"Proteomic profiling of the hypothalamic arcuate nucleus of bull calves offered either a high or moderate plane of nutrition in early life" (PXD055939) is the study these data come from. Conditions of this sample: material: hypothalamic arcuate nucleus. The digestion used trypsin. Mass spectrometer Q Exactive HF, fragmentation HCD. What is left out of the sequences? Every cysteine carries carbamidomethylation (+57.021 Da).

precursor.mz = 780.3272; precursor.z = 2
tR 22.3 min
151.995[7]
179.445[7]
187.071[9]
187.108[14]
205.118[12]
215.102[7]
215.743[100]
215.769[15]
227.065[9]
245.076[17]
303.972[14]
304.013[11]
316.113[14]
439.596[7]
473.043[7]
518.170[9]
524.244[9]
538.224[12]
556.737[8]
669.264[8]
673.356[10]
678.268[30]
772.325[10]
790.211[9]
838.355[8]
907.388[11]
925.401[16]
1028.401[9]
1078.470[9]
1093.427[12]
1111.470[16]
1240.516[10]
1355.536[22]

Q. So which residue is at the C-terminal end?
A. It is serine (S).

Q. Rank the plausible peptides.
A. EGSLHQEGSDAEDVS
Certainty: 99%
Runners-up: none found

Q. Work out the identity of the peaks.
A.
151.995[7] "?"
179.445[7] "?"
187.071[9] "b2"
187.108[14] "y2-H2O"
205.118[12] "y2"
215.102[7] "?"
215.743[100] "?"
215.769[15] "?"
227.065[9] "?"
245.076[17] "?"
303.972[14] "?"
304.013[11] "?"
316.113[14] "int DAE"
439.596[7] "?"
473.043[7] "?"
518.170[9] "?"
524.244[9] "b5"
538.224[12] "?"
556.737[8] "?"
669.264[8] "b13-H2O++"
673.356[10] "?"
678.268[30] "b13++"
772.325[10] "?"
790.211[9] "?"
838.355[8] "b8"
907.388[11] "b9-H2O"
925.401[16] "b9"
1028.401[9] "?"
1078.470[9] "?"
1093.427[12] "?"
1111.470[16] "b11"
1240.516[10] "b12"
1355.536[22] "b13"

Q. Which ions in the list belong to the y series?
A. y2.

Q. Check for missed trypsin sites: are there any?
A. No missed cleavages.